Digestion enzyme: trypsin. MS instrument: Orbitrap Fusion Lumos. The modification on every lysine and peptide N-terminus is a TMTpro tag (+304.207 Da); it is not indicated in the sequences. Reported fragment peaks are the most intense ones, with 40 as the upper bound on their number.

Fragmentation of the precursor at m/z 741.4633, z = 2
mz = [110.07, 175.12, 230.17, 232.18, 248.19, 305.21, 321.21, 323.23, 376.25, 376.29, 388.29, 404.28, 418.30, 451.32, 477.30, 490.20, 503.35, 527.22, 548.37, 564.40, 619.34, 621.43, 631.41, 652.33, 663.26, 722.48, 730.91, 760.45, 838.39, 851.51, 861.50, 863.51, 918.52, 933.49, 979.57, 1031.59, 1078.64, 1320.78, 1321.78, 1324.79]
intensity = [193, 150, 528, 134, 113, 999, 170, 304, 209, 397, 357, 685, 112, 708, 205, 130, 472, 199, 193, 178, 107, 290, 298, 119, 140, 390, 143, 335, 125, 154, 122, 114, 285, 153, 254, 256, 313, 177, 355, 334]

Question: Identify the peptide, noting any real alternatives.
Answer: VVQETGIK
Probability correct: 0.99
Close rivals: -

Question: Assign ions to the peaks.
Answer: 451.32 (y1), 564.40 (y2), 621.43 (y3), 722.48 (y4), 851.51 (y5), 979.57 (y6), 1078.64 (y7), 404.28 (b1), 503.35 (b2), 631.41 (b3), 760.45 (b4), 861.50 (b5), 918.52 (b6), 376.29 (a1), 305.21 (cleaved tag)

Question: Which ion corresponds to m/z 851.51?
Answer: The peak at m/z 851.51 is y5: the last 5 residues (ETGIK), charge 1+.